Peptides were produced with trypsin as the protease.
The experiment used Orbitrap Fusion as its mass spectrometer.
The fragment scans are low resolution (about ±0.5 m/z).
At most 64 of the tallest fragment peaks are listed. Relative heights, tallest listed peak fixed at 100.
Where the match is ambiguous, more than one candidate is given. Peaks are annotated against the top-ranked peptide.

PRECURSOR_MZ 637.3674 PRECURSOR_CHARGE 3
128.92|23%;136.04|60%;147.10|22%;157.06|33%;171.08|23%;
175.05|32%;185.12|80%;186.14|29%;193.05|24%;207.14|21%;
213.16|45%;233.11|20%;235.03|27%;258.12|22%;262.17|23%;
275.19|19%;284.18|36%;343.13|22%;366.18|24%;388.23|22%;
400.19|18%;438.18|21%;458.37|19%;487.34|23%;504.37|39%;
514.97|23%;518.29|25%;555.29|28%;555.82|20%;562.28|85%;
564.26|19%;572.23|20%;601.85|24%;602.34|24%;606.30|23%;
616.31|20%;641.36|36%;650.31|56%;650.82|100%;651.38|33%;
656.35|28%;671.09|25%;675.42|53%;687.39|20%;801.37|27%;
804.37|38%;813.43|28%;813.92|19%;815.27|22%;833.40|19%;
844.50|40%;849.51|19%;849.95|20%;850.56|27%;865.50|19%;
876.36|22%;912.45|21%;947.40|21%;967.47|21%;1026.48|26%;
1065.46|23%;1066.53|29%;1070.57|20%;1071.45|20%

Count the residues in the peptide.
Peptide length = 17 residues.

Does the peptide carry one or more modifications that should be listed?
No modification to report.

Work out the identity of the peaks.
147.10 (y1) | 185.12 (a2) | 213.16 (b2) | 258.12 (y2-NH3) | 275.19 (y2) | 284.18 (b3) | 388.23 (y3) | 487.34 (y4) | 602.34 (y10^2+) | 650.82 (y11^2+) | 813.92 (y14^2+) | 849.95 (y15^2+) | 865.50 (y7) | 1065.46 (y9)

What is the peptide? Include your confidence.
VIAIVDPHAEHLQVIQK (confidence 99%)

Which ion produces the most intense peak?
Peak at m/z 650.82, assigned y11^2+: the last 11 residues (PHAEHLQVIQK), charge 2+.

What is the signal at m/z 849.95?
m/z 849.95 = y15^2+; the last 15 residues (AIVDPHAEHLQVIQK), charge 2+.

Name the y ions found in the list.
y1, y2, y3, y4, y7, y9, y10, y11, y14 and y15.